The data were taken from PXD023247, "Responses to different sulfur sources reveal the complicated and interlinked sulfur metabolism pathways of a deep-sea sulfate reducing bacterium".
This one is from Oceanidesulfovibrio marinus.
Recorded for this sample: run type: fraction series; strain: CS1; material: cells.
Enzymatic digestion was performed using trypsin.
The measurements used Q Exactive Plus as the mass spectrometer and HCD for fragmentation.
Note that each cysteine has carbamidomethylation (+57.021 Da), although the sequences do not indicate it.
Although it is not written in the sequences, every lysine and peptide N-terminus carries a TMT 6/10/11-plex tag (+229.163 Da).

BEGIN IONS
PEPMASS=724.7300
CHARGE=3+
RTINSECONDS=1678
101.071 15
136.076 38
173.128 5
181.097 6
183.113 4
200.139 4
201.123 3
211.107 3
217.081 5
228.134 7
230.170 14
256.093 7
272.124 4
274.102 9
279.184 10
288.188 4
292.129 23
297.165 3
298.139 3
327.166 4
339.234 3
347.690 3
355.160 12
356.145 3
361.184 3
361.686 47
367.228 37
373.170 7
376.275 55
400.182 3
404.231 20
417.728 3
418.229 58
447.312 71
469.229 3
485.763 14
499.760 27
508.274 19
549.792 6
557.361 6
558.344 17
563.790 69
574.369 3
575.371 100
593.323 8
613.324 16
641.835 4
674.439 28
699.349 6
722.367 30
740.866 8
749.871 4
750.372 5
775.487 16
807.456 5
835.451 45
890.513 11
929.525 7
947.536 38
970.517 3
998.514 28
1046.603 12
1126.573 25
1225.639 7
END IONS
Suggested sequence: HPEEIYQVGDTVQAK
P(correct): 0.99
Next best: none close
Formula: C91[13C]8H156N22[15N]2O30; Explained intensity: 90%; Protein: Small ribosomal subunit protein bS1 (DQK91_03295, A0A6P1ZKT8); Residues whose order the peaks leave open: P2-E3
Annotation:
imm Q	101.071
imm Y	136.076
int(TV-CO)	173.128
int(TV-H2O)	183.113
int(QV-CO)	200.139
int(TV)	201.123
int(DT)	217.081
int(QV)	228.134
intact tag	230.170
int(GDT-H2O)	256.093
int(VGD)	272.124
int(GDT)	274.102
y3^2	288.188
int(YQ)	292.129
b3^2	297.165
a1	339.234
int(PEE)	356.145
b4^2	361.686
b1	367.228
int(VGDT)	373.170
y1	376.275
int(QVGD)	400.182
b5^2	418.229
y2	447.312
int(PEEI)	469.229
b6^2	499.760
y3-H2O	557.361
y3-NH3	558.344
b7^2	563.790
y3	575.371
b3	593.323
b8^2	613.324
b9^2	641.835
y4	674.439
b10^2	699.349
b4	722.367
b11-H2O^2	740.866
b11^2	749.871
b11^2 isotope	750.372
y5	775.487
a5	807.456
b5	835.451
y6	890.513
y7-H2O	929.525
y7	947.536
a6	970.517
b6	998.514
y8	1046.603
b7	1126.573
b8	1225.639